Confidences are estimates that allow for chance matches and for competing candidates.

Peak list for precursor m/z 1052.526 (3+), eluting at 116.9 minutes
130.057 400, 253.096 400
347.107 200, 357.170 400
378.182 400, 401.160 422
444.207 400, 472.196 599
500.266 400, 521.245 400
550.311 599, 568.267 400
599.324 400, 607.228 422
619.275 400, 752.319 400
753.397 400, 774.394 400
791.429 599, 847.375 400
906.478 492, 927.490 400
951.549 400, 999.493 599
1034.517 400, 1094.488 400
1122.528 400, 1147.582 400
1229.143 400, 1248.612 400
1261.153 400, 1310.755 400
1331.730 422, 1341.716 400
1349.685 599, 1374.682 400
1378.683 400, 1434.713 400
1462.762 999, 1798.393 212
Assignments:
791.429  y6
906.478  y7
1034.517  y8
1349.685  y11
1462.762  y12
1261.153  y21^2
401.160  b4
472.196  b5
1434.713  b25^2
444.207  a5
Rank 1: DVDAAYM(+15.99)NKVELEAKLDSLQDEINFLR
How sure: 0.90
Mods: oxidation on M7
Formula: C137H219N35O48S
Monoisotopic mass: 3154.5492 Da
Share of listed intensity explained: 31%
Observed mass: 3154.556 Da

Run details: Source species: Cyprinus carpio. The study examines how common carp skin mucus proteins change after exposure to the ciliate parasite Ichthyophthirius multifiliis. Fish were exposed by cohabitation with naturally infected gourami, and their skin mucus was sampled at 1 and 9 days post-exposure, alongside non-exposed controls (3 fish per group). Recorded for this sample: material: skin mucus; treatment: Ichthyophthirius multifiliis exposure by cohabitation; time: 1 day post-exposure; group: exposed 1 day. Enzyme used for proteolysis: trypsin. Data were collected on TripleTOF 5600.